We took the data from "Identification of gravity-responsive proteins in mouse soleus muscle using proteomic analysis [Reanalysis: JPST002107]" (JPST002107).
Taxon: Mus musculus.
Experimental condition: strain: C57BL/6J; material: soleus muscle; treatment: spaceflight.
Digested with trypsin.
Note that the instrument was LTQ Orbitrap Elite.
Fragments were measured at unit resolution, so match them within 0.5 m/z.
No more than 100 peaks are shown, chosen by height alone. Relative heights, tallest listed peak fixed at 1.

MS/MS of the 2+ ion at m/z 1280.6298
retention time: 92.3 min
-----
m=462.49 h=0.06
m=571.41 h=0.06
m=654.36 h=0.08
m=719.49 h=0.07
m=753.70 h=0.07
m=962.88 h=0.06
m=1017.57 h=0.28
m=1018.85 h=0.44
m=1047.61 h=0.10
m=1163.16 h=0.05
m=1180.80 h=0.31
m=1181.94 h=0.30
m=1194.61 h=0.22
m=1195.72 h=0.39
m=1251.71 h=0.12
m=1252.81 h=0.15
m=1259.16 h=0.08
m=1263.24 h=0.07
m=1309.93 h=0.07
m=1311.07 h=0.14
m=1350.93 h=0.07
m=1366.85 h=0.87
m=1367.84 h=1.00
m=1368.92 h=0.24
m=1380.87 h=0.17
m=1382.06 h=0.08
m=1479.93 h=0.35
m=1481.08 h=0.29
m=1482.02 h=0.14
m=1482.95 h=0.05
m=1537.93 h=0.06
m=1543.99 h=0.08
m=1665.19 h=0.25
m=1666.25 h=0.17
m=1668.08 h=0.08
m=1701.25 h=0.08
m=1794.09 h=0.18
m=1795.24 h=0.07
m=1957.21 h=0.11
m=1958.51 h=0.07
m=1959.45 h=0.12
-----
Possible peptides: {"TNC(cam)DLYEK(cam)LGEYGFQNAILVR": "35%"}
Neutral mass: 2559.245 Da
Peak assignments: y5 (571.41) | y9 (1017.57) | y10 (1180.80) | b9 (1194.61) | b10 (1251.71) | y11 (1309.93) | y12 (1366.85) | b11 (1380.87) | b11 M+1 (1382.06) | y13 (1479.93) | y13 M+1 (1481.08) | b12 (1543.99) | y14 (1665.19) | y14 M+1 (1666.25) | y15 (1794.09) | y15 M+1 (1795.24) | y16 (1957.21)